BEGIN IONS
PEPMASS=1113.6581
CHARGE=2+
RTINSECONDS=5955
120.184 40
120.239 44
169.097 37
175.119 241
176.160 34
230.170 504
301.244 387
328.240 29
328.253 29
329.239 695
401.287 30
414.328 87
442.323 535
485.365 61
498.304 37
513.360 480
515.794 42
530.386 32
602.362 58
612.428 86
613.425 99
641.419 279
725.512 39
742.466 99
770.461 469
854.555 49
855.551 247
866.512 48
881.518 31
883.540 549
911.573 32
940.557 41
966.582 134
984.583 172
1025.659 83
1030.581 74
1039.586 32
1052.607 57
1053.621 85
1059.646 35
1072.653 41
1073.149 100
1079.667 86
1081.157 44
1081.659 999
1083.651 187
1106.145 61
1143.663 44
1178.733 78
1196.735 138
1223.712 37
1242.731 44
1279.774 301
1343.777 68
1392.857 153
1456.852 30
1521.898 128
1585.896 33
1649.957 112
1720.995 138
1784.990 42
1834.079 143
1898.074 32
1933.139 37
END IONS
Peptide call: (tmt)-VLAQEIM(ox)IVTPAISNLIR
Assignment confidence: 99%
Other possibilities: -
Calculated monoisotopic mass: 2225.3020 Da | Explained intensity: 88% | Cleavages seen: 13 of 17 | Precursor neutral mass: 2225.302 Da | Order not fixed by the main ion series: P11-I13, S14-N15
Peak identities: y1 175.119, y3 401.287, y5 602.362, y9 984.583, y10 1083.651, y11 1196.735, y13 1456.852, y14 1585.896, y16 1784.990, y17 1898.074, b1 329.239, b2 442.323, b3 513.360, b4 641.419, b5 770.461, b6 883.540, b7 1030.581, b8 1143.663, b9 1242.731, b10 1343.777, y4-NH3 498.304, y11-H2O 1178.733, y12-CH4SO 1279.774, y13-CH4SO 1392.857, y14-CH4SO 1521.898, y15-CH4SO 1649.957, y16-CH4SO 1720.995, y17-CH4SO 1834.079, b6-NH3 866.512, b7-CH4SO 966.582, b8-CH4SO 1079.667, a1 301.244, a2 414.328, a3 485.365, a4 613.425, a5 742.466, a6 855.551, precursor-CH4SO 2+ 1081.659, int. PA 169.097, cleaved tag 230.170

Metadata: Sample species: Synechococcus elongatus PCC 7942 = FACHB-805. Experimental condition: strain: PCC 7942; time: dusk; extract: insoluble pellet fraction. Cleavage enzyme: trypsin. How were the spectra acquired? On Orbitrap Fusion Lumos, using HCD.